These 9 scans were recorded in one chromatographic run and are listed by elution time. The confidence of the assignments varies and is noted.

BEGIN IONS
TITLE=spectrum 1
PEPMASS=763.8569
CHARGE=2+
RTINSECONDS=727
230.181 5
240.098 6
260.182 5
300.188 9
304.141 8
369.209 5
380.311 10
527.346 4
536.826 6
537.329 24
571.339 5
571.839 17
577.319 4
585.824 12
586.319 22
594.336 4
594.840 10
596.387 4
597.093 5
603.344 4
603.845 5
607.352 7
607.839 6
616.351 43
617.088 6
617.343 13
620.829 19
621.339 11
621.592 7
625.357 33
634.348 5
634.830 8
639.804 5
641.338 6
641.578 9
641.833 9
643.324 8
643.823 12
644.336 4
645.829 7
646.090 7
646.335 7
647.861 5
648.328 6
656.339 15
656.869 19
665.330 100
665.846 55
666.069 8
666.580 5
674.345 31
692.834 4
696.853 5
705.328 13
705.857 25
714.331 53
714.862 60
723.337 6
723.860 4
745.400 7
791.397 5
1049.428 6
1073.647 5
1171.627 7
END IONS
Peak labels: y3 380.31, y9 1171.63, y9++ 586.32, y9-H3PO4 1073.65, y9-H3PO4++ 537.33, y9-H2O++ 577.32, y10-H3PO4++ 620.83, b9-H3PO4 1049.43, b11-H3PO4++ 639.80, p-H3PO4++ 714.86
What it could be: {"TSS(+79.97)PHK(+4.03)EES(+79.97)PK(+4.03)K(+4.03)": 0.60, "none of these": 0.40}

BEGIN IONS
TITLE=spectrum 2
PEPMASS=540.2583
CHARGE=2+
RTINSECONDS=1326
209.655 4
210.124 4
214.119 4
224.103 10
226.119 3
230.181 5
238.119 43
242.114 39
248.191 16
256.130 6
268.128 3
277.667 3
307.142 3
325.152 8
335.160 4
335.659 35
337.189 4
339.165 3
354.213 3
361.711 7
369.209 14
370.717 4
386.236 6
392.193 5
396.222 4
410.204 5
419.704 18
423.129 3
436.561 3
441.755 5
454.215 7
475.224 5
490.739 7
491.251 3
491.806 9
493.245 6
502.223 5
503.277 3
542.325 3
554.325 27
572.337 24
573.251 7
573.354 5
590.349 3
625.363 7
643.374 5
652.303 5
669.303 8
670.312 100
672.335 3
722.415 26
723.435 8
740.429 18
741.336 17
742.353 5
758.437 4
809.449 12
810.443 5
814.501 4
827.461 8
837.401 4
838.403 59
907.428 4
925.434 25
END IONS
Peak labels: y2 248.19, y4 502.22, y6 670.31, y6++ 335.66, y8 838.40, y8++ 419.70, y9 925.43, b3 242.11, b4 339.17, b5 410.20, y2-H2O 230.18, y6-H3PO4 572.34, y6-H2O 652.30, y7-H3PO4 643.37, y8-H3PO4 740.43, y8-H3PO4++ 370.72, y9-H3PO4 827.46, y9-H2O 907.43, y9-H2O++ 454.22, b3-H2O 224.10, b5-H2O 392.19, a3 214.12, int SPA-H2O 238.12, int SPA 256.13, int PAPA 337.19, int PASS(+79.97) 423.13
What it could be: {"GPSPAPASS(+79.97)PK(+4.03)": 0.80, "GPSPAPAS(+79.97)SPK(+4.03)": 0.15}
The doubt is over which residue is modified.

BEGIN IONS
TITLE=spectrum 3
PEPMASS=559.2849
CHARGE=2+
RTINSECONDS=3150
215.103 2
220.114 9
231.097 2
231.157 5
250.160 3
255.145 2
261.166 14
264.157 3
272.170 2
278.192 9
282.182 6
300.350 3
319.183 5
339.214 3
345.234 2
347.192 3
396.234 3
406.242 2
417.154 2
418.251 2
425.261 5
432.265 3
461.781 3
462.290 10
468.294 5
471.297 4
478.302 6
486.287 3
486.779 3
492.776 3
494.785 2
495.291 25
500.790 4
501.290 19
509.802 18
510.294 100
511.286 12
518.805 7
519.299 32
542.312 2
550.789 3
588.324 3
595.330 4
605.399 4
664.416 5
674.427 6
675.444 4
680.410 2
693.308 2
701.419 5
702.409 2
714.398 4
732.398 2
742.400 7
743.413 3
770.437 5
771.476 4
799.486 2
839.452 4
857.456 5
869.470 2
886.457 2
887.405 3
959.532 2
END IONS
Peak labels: y2 278.19, y3 425.26, y4 588.32, b2 250.16, b5 693.31, y2-NH3 261.17, y6-H3PO4 770.44, y7-H3PO4 857.46, b3-H3PO4 319.18, b4-H3PO4 432.27, b5-H3PO4 595.33, b6-H3PO4 742.40, b7-H3PO4 839.45, p-H3PO4++ 510.29
What it could be: {"R(+6.02)SS(+79.97)LYFPR(+6.02)": 0.95}
Calculated mass: 1116.5520 Da
Mass error: +2.9 ppm
Share of listed intensity explained: 39%
Bonds covered: 4 of 7

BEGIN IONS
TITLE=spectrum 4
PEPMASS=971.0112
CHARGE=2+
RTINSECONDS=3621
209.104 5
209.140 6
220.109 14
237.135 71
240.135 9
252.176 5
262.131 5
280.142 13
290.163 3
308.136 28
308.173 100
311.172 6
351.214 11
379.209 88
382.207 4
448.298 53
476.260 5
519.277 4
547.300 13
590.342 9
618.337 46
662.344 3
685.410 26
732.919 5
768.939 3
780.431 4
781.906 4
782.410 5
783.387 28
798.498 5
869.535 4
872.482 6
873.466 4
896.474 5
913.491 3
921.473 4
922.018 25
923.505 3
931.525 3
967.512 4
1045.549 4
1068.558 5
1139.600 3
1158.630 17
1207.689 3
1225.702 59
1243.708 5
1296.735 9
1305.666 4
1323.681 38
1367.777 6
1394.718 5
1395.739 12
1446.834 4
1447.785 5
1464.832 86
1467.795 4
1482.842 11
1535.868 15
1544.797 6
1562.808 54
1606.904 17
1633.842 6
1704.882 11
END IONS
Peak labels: y2 252.18, y4 448.30, y7 783.39, y8 896.47, y9 967.51, y10 1068.56, y11 1139.60, y13 1323.68, y13++ 662.34, y14 1394.72, y16 1562.81, y16++ 781.91, y17 1633.84, y18 1704.88, y19++ 921.47, b2 237.14, b3 308.17, b4 379.21, b5 476.26, b6 547.30, b7 618.34, b10 873.47, b12 1045.55, b13 1158.63, y7-H3PO4 685.41, y8-H3PO4 798.50, y9-H3PO4 869.54, y13-H3PO4 1225.70, y13-H2O 1305.67, y14-H3PO4 1296.74, y15-H3PO4 1367.78, y16-H3PO4 1464.83, y16-H2O 1544.80, y16-H3PO4++ 732.92, y17-H3PO4 1535.87, y18-H3PO4 1606.90, y19-H3PO4++ 872.48, b3-H2O 290.16, b16-H3PO4 1395.74, a2 209.14, a4 351.21, a7 590.34, p-H3PO4++ 922.02, int HA 209.10, int AAP 240.14, int HAA 280.14, int AAPA 311.17, y16++ isotope 782.41
What it could be: {"VHAAPAAPSATALPAS(+79.97)PVAR(+6.02)": 0.99}
Calculated mass: 1939.9976 Da
Mass error: +5.3 ppm
Share of listed intensity explained: 90%
Bonds covered: 14 of 19

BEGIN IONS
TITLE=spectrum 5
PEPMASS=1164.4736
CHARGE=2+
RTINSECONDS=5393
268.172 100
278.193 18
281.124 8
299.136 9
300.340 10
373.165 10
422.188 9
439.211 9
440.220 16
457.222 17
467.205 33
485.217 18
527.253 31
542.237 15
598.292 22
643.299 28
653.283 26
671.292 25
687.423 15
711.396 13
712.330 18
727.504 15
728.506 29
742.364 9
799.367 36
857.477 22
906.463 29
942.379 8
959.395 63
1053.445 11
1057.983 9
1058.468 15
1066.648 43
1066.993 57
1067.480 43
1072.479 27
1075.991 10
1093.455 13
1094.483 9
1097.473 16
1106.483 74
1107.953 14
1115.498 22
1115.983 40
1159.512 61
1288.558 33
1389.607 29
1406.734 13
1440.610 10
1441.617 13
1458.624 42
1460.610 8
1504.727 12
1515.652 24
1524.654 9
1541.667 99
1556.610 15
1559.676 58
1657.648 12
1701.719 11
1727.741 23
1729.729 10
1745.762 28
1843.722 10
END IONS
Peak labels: y2 268.17, y4 440.22, y5 527.25, y6 598.29, y7 712.33, y8 799.37, y9 959.40, y10 1072.48, y11 1159.51, y12 1288.56, y13 1389.61, y14 1556.61, y15 1657.65, y16 1843.72, b4 299.14, b5 485.22, b6 671.29, y9-NH3 942.38, y14-H3PO4 1458.62, y15-H3PO4 1559.68, y16-H3PO4 1745.76, b4-H2O 281.12, b5-H2O 467.21, b6-H2O 653.28, a5 457.22, a6 643.30, int WW 373.17
What it could be: {"GPGSWWTS(+79.97)TESLC(+57.02)SNASGDSR(+6.02)": 0.95}
Calculated mass: 2326.9257 Da
Mass error: +3.0 ppm
Share of listed intensity explained: 49%
Bonds covered: 15 of 20

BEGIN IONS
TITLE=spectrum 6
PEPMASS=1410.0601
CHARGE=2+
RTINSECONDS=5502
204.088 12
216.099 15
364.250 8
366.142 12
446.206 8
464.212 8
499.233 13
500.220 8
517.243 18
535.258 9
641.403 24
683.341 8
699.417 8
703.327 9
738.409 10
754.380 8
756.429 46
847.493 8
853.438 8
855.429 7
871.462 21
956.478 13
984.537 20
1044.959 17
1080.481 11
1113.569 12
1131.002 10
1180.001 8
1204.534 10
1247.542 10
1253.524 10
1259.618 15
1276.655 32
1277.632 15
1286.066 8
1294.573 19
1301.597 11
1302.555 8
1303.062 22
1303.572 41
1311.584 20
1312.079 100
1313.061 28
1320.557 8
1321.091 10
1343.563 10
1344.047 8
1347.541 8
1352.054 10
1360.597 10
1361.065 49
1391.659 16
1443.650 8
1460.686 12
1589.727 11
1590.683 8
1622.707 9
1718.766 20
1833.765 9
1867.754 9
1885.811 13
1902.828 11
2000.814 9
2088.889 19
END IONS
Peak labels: y3 364.25, y5 641.40, y6 756.43, y7 871.46, y8 984.54, y9 1113.57, y10 1276.66, y11 1391.66, b2 216.10, b4 464.21, b5 535.26, y6-H2O 738.41, y7-H2O 853.44, y10-NH3 1259.62, y12-H3PO4 1460.69, y13-H3PO4 1589.73, y14-H3PO4 1718.77, y15-H3PO4 1833.77, y16-H3PO4 2000.81, y19-H3PO4++ 1180.00, y20-H3PO4++ 1253.52, y21-H2O++ 1344.05, b4-H2O 446.21, b5-H2O 517.24, b6-H2O 703.33, p-H3PO4++ 1361.07
What it could be: {"NTFTAWS(+79.97)DEES(+79.97)DYEIDDR(+6.02)DVNK(+4.03)": 0.98}
Calculated mass: 2818.0929 Da
Mass error: +4.5 ppm
Share of listed intensity explained: 42%
Bonds covered: 11 of 21

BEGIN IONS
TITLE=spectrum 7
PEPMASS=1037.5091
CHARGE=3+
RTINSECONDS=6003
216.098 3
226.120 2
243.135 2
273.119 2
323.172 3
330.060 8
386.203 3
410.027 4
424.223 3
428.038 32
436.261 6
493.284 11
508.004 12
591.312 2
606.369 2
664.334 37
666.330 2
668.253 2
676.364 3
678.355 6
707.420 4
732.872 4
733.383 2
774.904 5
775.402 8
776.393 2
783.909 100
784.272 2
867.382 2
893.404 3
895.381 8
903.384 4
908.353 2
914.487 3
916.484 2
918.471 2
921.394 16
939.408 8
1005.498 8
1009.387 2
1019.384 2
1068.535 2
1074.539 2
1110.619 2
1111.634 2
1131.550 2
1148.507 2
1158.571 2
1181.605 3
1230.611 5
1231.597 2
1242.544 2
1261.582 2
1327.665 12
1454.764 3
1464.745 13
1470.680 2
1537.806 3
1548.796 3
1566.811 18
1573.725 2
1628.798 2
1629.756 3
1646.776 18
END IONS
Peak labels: y6 678.36, y9 1005.50, y11 1230.61, y12 1327.67, y12++ 664.33, y14 1537.81, b2 243.14, b16 1573.73
What it could be: {"LEAPPS(+79.97)PSLGSGLGTEPLPPQPTEPSSPER(+6.02)": 0.40, "LEAPPSPS(+79.97)LGSGLGTEPLPPQPTEPSSPER(+6.02)": 0.10, "LEAPPSPSLGS(+79.97)GLGTEPLPPQPTEPSSPER(+6.02)": 0.05, "none of these": 0.45}
The doubt is over which residue is modified.

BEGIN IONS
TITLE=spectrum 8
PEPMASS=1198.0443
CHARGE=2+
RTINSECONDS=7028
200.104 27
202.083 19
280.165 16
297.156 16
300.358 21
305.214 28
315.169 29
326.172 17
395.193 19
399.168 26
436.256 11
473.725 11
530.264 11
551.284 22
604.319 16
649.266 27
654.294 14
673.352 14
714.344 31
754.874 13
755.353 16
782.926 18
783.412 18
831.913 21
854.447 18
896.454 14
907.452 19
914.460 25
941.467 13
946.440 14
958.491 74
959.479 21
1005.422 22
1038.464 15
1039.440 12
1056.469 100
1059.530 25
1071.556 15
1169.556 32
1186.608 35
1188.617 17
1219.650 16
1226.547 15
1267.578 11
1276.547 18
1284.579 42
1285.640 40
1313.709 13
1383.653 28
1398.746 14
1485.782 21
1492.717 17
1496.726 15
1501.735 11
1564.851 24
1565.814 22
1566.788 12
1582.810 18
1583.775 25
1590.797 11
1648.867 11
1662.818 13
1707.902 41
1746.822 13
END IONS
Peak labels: y3 305.21, y10 1056.47, y11 1169.56, y12 1284.58, y13 1383.65, y14 1496.73, y15 1583.78, y16 1746.82, b6 649.27, b11 1226.55, y7-H3PO4 673.35, y10-H3PO4 958.49, y10-H2O 1038.46, y10-NH3 1039.44, y11-H3PO4 1071.56, y12-H3PO4 1186.61, y12-NH3 1267.58, y14-H3PO4 1398.75, y15-H3PO4 1485.78, y16-H3PO4 1648.87, b5-H3PO4 436.26, b6-H3PO4 551.28, b7-H3PO4 714.34, b9-H3PO4 914.46, int PLD 326.17
What it could be: {"VGS(+79.97)PLDYSLVDLPSTNGQS(+79.97)PGK(+4.03)": 0.90}
Calculated mass: 2394.0695 Da
Mass error: +1.9 ppm
Share of listed intensity explained: 47%
Bonds covered: 8 of 21

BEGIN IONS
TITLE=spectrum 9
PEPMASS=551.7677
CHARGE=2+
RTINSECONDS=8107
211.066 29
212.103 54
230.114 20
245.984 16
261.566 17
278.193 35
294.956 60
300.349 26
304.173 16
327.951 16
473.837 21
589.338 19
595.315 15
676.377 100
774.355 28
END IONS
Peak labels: y2 278.19, y6 774.36, b3 230.11, y5-H3PO4 589.34, y6-H3PO4 676.38, b3-H2O 212.10
What it could be: {"ASAVSELS(+79.97)PR(+6.02)": 0.75, "none of these": 0.25}

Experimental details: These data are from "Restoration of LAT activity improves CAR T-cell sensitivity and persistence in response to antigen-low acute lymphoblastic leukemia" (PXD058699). This sample is of Homo sapiens origin. Experimental condition: strain: Jurkat (CD22BBz CAR clone) co-incubated with NALM6; material: cells; time: 15 min co-incubation; extract: phosphopeptides (TiO2 and Fe-NTA enrichment); fraction: high pH fraction 11. Digestion protease: trypsin. Data were collected with HCD fragmentation on Q Exactive HF-X.